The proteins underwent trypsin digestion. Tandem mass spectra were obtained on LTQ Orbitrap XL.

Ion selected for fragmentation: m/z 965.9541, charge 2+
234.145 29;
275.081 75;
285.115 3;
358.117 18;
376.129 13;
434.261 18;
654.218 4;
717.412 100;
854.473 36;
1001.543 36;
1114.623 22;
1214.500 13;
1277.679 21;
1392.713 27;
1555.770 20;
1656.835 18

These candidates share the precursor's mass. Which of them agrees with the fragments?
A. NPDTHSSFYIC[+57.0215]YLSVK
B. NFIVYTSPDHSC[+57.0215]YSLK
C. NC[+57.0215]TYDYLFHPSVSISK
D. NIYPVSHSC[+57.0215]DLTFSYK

Option C. b and y ions matched: 0 for A, 0 for B, 14 for C and 0 for D.

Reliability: 99%
Annotated peaks:
y2: 234.15
b2: 275.08
b3-H2O: 358.12
b3: 376.13
y4: 434.26
b5: 654.22
y7: 717.41
y8: 854.47
y9: 1001.54
y10: 1114.62
b9: 1214.50
y11: 1277.68
y12: 1392.71
y13: 1555.77
y14: 1656.84